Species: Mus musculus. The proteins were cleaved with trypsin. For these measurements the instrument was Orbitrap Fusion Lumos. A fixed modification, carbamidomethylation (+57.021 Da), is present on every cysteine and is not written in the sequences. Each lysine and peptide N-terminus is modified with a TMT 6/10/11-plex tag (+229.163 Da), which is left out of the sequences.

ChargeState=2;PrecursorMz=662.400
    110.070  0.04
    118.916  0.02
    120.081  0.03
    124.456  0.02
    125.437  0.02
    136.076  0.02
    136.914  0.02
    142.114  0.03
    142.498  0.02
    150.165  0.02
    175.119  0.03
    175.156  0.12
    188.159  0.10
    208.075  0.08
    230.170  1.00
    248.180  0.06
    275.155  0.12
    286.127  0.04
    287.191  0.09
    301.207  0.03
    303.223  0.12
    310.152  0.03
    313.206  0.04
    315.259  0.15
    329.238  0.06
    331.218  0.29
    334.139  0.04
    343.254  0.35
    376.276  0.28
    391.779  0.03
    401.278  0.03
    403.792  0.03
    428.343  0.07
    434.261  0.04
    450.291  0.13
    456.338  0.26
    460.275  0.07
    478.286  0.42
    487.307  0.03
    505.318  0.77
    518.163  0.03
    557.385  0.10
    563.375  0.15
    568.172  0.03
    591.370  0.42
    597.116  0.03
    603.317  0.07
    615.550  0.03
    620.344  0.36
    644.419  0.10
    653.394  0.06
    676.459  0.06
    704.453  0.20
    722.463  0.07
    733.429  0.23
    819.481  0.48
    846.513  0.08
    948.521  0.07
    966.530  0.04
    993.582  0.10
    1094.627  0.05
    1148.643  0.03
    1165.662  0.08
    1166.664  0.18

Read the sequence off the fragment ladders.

With m/z 662.400 and charge 2+, the precursor has a neutral mass of 1322.785 Da.

y ions in order from the C-terminus, measured from water plus a proton (19.018):
y1 376.276: +357.258 = K(+229.16)
y2 505.318: +129.042 = E
y3 620.344: +115.026 = perhaps D
y4 733.429: +113.085 = L/I
y5 846.513: +113.084 = L/I
y6 993.582: +147.069 = F
Remaining mass between the last y ion and MH+: 330.21 = T with the terminal +229.16

Reading from the N-terminal end, the b series starts at a proton (1.007):
b1 331.218: +330.211 = T with the terminal +229.16
b2 478.286: +147.068 = F
b3 591.370: +113.084 = L/I
b4 704.453: +113.083 = L/I
b5 819.481: +115.028 = perhaps D
b6 948.521: +129.040 = E
Mass difference, last b ion to MH+ minus H2O: 357.26 = K(+229.16)

That gives TFLL<115.028>EK; these steps do not settle the rest. L stands for leucine or isoleucine, which have the same mass.

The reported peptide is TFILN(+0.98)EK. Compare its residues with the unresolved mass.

N(+0.98) weighs 115.027, for the gap of 115.028.
Its calculated mass is 1322.785 Da, and the precursor gives 1322.785.

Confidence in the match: 0.99
Identified fragments: [(376.28, "y1"), (505.32, "y2"), (620.34, "y3"), (733.43, "y4"), (846.51, "y5"), (993.58, "y6"), (331.22, "b1"), (478.29, "b2"), (591.37, "b3"), (704.45, "b4"), (819.48, "b5"), (948.52, "b6"), (487.31, "y2-H2O"), (603.32, "y3-NH3"), (460.28, "b2-H2O"), (303.22, "a1"), (450.29, "a2"), (563.38, "a3"), (676.46, "a4"), (653.39, "parent-H2O^2"), (120.08, "imm(F)"), (230.17, "tag ion")]